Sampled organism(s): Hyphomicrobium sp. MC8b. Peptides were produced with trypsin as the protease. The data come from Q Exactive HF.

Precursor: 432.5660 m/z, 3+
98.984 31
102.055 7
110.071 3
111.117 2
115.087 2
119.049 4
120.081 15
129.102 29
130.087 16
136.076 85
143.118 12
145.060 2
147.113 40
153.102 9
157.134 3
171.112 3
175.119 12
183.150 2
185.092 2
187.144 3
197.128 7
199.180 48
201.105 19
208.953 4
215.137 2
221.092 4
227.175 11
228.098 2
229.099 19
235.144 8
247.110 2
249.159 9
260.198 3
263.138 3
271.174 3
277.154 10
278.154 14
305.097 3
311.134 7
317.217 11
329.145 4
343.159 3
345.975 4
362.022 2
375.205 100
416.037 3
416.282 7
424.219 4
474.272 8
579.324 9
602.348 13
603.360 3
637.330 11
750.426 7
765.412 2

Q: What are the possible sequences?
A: SGTTLAYGEVGLK (99%)

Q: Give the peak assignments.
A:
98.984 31 ?
102.055 7 imm E
110.071 3 ?
111.117 2 ?
115.087 2 ?
119.049 4 ?
120.081 15 ?
129.102 29 y1-H2O
130.087 16 y1-NH3
136.076 85 imm Y
143.118 12 ?
145.060 2 b2
147.113 40 y1
153.102 9 ?
157.134 3 ?
171.112 3 ?
175.119 12 ?
183.150 2 ?
185.092 2 ?
187.144 3 ?
197.128 7 ?
199.180 48 ?
201.105 19 ?
208.953 4 ?
215.137 2 ?
221.092 4 ?
227.175 11 ?
228.098 2 b3-H2O
229.099 19 ?
235.144 8 ?
247.110 2 ?
249.159 9 ?
260.198 3 y2
263.138 3 ?
271.174 3 ?
277.154 10 ?
278.154 14 ?
305.097 3 ?
311.134 7 ?
317.217 11 y3
329.145 4 b4-H2O
343.159 3 int. GEVG
345.975 4 ?
362.022 2 ?
375.205 100 ?
416.037 3 ?
416.282 7 y4
424.219 4 ?
474.272 8 ?
579.324 9 ?
602.348 13 y6
603.360 3 ?
637.330 11 ?
750.426 7 ?
765.412 2 y7